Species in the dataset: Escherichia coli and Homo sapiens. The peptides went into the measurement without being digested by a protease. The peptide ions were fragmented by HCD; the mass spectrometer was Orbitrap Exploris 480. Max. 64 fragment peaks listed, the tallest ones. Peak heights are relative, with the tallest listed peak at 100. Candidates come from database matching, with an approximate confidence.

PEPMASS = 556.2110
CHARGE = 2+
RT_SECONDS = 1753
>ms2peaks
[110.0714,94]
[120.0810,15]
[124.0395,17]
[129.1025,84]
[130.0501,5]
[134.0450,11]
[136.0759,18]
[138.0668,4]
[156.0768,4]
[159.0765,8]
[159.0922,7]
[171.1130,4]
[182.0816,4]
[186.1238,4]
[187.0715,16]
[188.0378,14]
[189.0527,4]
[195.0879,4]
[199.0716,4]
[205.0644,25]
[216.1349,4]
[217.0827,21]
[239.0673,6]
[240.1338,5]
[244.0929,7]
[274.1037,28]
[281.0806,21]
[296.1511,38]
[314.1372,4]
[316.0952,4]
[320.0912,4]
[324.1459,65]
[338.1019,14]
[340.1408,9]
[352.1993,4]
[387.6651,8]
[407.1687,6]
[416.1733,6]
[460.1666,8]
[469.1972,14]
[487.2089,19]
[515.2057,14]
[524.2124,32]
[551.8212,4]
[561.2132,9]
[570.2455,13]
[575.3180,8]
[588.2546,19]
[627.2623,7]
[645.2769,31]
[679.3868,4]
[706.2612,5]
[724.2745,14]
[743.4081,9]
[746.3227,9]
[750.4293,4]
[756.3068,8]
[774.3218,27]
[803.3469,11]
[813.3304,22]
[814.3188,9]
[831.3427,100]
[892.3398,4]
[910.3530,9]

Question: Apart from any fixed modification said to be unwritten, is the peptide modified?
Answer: Yes. Mods: oxidation on M8.

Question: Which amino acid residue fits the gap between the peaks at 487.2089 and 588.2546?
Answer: Difference 101.0457, in line with threonine (T) (residue mass 101.0477).

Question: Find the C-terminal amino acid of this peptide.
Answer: Aspartate, i.e. D.

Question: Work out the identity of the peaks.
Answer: [(134.0450, "y1+ +D"), (281.0806, "y2+ +M[Oxidation]"), (338.1019, "y3+ +G"), (324.1459, "b2+ +HW"), (487.2089, "b3+ +Y"), (588.2546, "b4+ +T"), (645.2769, "b5+ +G"), (774.3218, "b6+ +E"), (387.6651, "b6++"), (831.3427, "b7+ +G"), (416.1733, "b7++"), (217.0827, "y2-CH4SO+"), (274.1037, "y3-CH4SO+"), (320.0912, "y3-H2O+"), (460.1666, "y5-CH4SO+"), (561.2132, "y6-CH4SO+"), (724.2745, "y7-CH4SO+"), (910.3530, "y8-CH4SO+"), (469.1972, "b3-H2O+"), (570.2455, "b4-H2O+"), (627.2623, "b5-H2O+"), (314.1372, "b5-H2O++"), (756.3068, "b6-H2O+"), (813.3304, "b7-H2O+"), (407.1687, "b7-H2O++"), (296.1511, "a2+"), (746.3227, "a6+"), (803.3469, "a7+"), (524.2124, "precursor-CH4SO++"), (159.0765, "int. TG"), (187.0715, "int. GE"), (205.0644, "int. GM[Oxidation]"), (244.0929, "int. GEG"), (110.0714, "imm(H)"), (136.0759, "imm(Y)"), (159.0922, "imm(W)")]

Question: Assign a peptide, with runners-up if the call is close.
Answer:
1. HWYTGEGM[Oxidation]D: 99%

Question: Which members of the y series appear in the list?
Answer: y1, y2 and y3.

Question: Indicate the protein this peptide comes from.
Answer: Tubulin beta-3 chain (TUBB3, Q13509, Homo sapiens), residues 396 to 404; it is shared, with other genes numbering 7.

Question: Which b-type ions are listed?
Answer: b2, b3, b4, b5, b6 and b7.